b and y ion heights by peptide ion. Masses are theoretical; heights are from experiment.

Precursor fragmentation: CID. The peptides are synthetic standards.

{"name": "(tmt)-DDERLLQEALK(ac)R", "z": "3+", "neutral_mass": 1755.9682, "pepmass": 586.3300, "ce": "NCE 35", "data": [[345.197, 5, "b1"], [373.188, 3, "b4(2+)"], [458.309, 2, "y3"], [460.224, 45, "b2"], [529.346, 7, "y4"], [550.301, 2, "b7(2+)"], [614.822, 7, "b8(2+)"], [649.383, 100, "y10(2+)"], [650.341, 16, "b9(2+)"], [658.388, 4, "y5"], [706.896, 15, "y11(2+)"], [786.447, 4, "y6"], [791.936, 10, "b11(2+)"], [899.531, 2, "y7"], [1012.615, 2, "y8"]]}

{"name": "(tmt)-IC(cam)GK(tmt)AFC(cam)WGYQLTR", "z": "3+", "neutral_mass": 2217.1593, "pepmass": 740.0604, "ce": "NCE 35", "data": [[259.158, 1, "y4(2+)"], [276.167, 3, "y2"], [343.254, 16, "b1"], [389.251, 3, "y3"], [459.286, 16, "b4(2+)"], [494.804, 26, "b5(2+)"], [503.285, 8, "b2"], [517.309, 11, "y4"], [560.306, 4, "b3"], [568.339, 25, "b6(2+)"], [615.790, 2, "y9(2+)"], [648.354, 52, "b7(2+)"], [651.308, 9, "y10(2+)"], [680.373, 18, "y5"], [769.904, 54, "b9(2+)"], [829.937, 5, "y11(2+)"], [851.436, 47, "b10(2+)"], [858.448, 25, "y12(2+)"], [915.465, 31, "b11(2+)"], [917.564, 7, "b4"], [923.473, 20, "y7"], [938.463, 100, "y13(2+)"], [972.007, 32, "b12(2+)"], [988.601, 5, "b5"], [1022.531, 31, "b13(2+)"], [1083.504, 17, "y8"], [1135.670, 4, "b6"], [1230.572, 10, "y9"], [1295.700, 2, "b7"], [1301.609, 8, "y10"], [1701.865, 1, "b10"]]}

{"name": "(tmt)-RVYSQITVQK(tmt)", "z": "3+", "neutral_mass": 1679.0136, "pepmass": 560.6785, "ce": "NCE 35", "data": [[193.639, 2, "b1(2+)"], [243.174, 5, "b2(2+)"], [252.671, 3, "y2(2+)"], [302.205, 5, "y3(2+)"], [324.705, 3, "b3(2+)"], [352.729, 2, "y4(2+)"], [368.221, 8, "b4(2+)"], [376.276, 62, "y1"], [386.271, 3, "b1"], [409.271, 4, "y5(2+)"], [432.250, 71, "b5(2+)"], [473.300, 2, "y6(2+)"], [485.340, 2, "b2"], [488.793, 40, "b6(2+)"], [504.334, 100, "y2"], [516.816, 28, "y7(2+)"], [539.316, 62, "b7(2+)"], [588.851, 25, "b8(2+)"], [598.348, 1, "y8(2+)"], [603.403, 51, "y3"], [648.403, 2, "b3"], [652.880, 35, "b9(2+)"], [704.450, 62, "y4"], [735.435, 3, "b4"], [817.534, 11, "y5"], [863.494, 19, "b5"], [945.593, 2, "y6"], [976.578, 10, "b6"], [1077.625, 6, "b7"], [1176.694, 4, "b8"], [1304.752, 1, "b9"]]}